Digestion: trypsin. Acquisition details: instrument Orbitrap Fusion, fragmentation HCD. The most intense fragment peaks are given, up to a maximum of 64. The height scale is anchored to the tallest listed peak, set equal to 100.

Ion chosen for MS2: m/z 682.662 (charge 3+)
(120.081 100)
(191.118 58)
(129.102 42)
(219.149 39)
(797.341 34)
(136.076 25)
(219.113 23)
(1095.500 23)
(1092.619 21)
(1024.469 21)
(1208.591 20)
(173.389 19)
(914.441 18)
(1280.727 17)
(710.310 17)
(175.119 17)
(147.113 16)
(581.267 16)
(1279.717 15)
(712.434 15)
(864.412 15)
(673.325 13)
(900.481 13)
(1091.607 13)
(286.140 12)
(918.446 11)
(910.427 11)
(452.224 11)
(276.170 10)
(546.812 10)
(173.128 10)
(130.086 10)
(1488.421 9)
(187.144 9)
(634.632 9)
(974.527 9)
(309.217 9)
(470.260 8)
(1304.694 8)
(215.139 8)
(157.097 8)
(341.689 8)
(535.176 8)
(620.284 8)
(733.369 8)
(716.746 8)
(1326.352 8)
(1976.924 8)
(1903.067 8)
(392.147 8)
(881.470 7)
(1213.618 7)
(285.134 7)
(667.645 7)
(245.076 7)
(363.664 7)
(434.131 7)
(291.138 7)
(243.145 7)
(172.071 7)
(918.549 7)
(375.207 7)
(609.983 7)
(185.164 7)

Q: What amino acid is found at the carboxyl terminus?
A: Arginine, symbol R.

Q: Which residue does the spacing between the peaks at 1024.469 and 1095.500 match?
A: The gap comes to 71.031. The residue that fits is alanine (A), residue mass 71.037.

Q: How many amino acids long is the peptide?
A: Residue count: 17.

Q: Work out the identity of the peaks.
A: {"Imm-F": 120.081, "a2": 191.118, "y6": 797.341, "Imm-Y": 136.076, "b2": 219.113, "y9": 1095.500, "y8": 1024.469, "y10": 1208.591, "y15^2+": 914.441, "y5": 710.310, "y1": 175.119, "y4": 581.267, "y11^2+": 673.325, "y7": 910.427, "y3": 452.224, "FH internal": 285.134, "y4^2+": 291.138}

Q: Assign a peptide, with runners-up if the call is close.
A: AFATYFHLANLSEENYR
Chance of being right: 99%

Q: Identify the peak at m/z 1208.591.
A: m/z: 1208.591 | Ion: y10 | Description: the last 10 residues (LANLSEENYR), charge 1+

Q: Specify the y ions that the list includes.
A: y1, y3, y4, y5, y6, y7, y8, y9, y10, y11 and y15.

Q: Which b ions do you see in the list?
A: b2.

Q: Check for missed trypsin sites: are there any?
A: Zero missed sites.